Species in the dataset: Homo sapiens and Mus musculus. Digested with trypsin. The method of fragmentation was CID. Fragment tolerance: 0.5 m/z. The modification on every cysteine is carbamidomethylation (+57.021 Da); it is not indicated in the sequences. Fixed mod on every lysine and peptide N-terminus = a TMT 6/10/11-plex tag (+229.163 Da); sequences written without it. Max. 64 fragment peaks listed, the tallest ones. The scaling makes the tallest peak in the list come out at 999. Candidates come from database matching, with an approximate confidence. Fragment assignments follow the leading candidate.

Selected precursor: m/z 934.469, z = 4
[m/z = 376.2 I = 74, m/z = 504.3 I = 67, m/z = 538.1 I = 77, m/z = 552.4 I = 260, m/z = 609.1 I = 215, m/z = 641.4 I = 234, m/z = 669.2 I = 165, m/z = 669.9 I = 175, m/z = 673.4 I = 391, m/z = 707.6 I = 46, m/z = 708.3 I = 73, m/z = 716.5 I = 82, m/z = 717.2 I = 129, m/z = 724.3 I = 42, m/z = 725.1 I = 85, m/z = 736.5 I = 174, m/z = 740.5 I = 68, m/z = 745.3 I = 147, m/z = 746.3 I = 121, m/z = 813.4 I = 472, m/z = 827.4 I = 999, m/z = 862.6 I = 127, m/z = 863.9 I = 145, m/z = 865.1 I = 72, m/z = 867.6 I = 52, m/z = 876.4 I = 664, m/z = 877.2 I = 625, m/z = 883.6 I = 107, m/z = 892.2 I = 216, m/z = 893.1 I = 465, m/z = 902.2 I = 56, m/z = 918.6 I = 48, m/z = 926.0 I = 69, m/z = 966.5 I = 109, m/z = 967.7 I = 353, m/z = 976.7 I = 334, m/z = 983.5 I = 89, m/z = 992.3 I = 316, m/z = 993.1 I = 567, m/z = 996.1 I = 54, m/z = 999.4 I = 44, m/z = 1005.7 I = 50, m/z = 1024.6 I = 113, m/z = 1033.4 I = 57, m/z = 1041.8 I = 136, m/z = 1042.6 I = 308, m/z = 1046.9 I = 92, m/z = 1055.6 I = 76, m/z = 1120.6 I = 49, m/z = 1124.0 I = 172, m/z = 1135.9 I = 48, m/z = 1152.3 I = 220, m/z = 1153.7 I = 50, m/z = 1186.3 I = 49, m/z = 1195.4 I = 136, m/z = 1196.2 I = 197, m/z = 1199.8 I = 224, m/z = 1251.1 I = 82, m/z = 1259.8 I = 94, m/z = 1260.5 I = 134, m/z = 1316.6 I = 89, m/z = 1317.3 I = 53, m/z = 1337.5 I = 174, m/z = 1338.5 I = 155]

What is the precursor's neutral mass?
Multiplying (m/z − 1.00728) by 4 gives a neutral mass of 3733.847 Da.

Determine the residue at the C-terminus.
Lysine [K].

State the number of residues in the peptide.
It has 30 residues.

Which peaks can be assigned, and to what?
376.2 -> y1 +K; 504.3 -> y2 +Q; 641.4 -> y3 +H; 740.5 -> y4 +V; 967.7 -> y6 +NL; 1024.6 -> y7 +G; 1153.7 -> y8 +E; 813.4 -> y12++; 863.9 -> y13++ +T; 992.3 -> y16++ +ISG; 1124.0 -> y18++ +YV; 1152.3 -> y19++ +G; 1260.5 -> y21++ +ES; 1316.6 -> y22++ +L; 966.5 -> b7; 552.4 -> b8++ +H; 609.1 -> b9++ +L; 673.4 -> b10++ +E; 717.2 -> b11++ +S; 745.3 -> b12++ +G; 876.4 -> b14++ +YV; 976.7 -> b16++ +IS; 1055.6 -> b18++ +GT; 1199.8 -> b20++ +CQ; 983.5 -> y16-H2O++; 1251.1 -> y21-H2O++; 996.1 -> b17-H2O++

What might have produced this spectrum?
AYQETSGHLESGYVISGTCQPSEGNLVHQK (0.99)